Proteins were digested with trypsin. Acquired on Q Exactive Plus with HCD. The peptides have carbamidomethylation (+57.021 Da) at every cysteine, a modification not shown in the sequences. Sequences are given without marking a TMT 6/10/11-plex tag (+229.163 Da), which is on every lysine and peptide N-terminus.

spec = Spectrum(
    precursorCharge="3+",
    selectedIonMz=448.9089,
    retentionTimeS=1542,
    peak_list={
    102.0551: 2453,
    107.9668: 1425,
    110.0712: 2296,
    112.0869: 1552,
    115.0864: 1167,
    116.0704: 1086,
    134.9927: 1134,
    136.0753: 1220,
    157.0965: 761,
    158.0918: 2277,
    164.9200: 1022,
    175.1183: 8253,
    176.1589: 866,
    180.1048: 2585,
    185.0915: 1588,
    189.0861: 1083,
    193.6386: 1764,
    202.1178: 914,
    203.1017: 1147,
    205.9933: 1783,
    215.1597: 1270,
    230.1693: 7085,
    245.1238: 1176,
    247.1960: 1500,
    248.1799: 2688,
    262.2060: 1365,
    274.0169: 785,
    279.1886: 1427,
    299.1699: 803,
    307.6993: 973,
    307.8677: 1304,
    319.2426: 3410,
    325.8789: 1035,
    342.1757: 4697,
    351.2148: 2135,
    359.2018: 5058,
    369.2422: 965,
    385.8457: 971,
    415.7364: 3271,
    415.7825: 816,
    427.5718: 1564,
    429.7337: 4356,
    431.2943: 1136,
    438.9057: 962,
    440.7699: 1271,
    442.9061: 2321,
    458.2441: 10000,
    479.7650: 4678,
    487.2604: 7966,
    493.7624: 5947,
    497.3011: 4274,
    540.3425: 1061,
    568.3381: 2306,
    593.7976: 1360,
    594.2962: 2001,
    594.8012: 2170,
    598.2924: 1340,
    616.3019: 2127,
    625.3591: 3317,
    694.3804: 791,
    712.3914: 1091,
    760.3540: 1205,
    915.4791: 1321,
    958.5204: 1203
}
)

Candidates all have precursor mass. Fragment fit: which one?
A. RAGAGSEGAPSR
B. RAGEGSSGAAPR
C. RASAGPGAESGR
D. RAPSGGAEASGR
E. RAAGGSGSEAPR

Answer: A
Matched b and y fragment ions: 11 for A, 2 for B, 2 for C, 2 for D and 4 for E.

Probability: 99%
Marked peaks: 175.1183: y1 | 359.2018: y3 | 180.1048: y3²⁺ | 487.2604: y5 | 616.3019: y6 | 760.3540: y8 | 193.6386: b1²⁺ | 429.7337: b7²⁺ | 915.4791: b8 | 458.2441: b8²⁺ | 493.7624: b9²⁺ | 158.0918: y1-NH3 | 245.1238: y2-NH3 | 342.1757: y3-NH3 | 598.2924: y6-H2O | 497.3011: b3-NH3 | 568.3381: b4-NH3 | 625.3591: b5-NH3 | 712.3914: b6-NH3 | 442.9061: prec-H2O³⁺ | 157.0965: PS-CO internal | 185.0915: PS internal | 102.0551: imm(E) | 112.0869: imm(R-NH3) | 230.1693: intact tag